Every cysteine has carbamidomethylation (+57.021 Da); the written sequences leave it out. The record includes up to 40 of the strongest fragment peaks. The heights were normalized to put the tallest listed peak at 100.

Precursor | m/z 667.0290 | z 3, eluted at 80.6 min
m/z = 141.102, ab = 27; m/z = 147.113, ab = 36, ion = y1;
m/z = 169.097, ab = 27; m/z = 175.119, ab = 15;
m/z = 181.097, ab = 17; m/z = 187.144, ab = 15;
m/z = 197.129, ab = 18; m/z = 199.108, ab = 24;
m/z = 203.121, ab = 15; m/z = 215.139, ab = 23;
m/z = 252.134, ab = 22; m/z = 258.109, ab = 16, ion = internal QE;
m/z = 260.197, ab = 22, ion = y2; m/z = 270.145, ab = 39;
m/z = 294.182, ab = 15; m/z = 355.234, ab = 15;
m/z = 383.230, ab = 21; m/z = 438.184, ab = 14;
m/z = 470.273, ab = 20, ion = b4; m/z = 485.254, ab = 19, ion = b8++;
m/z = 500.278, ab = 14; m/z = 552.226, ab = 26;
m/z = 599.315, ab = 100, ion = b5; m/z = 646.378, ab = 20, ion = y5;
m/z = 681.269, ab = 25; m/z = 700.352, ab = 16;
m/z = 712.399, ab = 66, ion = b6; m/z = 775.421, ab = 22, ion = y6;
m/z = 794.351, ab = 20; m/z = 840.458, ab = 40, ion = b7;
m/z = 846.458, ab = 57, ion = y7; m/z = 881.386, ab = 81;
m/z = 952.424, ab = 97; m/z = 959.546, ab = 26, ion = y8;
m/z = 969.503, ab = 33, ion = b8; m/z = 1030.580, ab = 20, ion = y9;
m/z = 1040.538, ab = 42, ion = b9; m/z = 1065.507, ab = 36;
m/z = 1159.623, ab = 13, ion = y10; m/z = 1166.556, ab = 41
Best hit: RALEELQEAIAEKEELK [99%]
Modified residues: none
Mass error: +0.9 ppm
Share of listed intensity explained: 45%
Source protein: Protein Hook homolog 1 (Hook1, Q8BIL5)
Species: Mus musculus
Order taken from the database: R1-E4, K13-E15
Probable co-eluting peptide: APTLASLENCMK/2 at m/z 667.83, with 169.097 -> b2; 270.145 -> b3; 383.230 -> b4; 438.184 -> y3; 552.226 -> y4; 681.269 -> y5; 794.351 -> y6; 881.386 -> y7; 952.424 -> y8; 1065.507 -> y9; 1166.556 -> y10

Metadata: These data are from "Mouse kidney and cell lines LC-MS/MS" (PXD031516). The sample material stems from Mus musculus. The sample: genotype: wild type. The peptides result from digestion with trypsin. Which fragmentation method? HCD.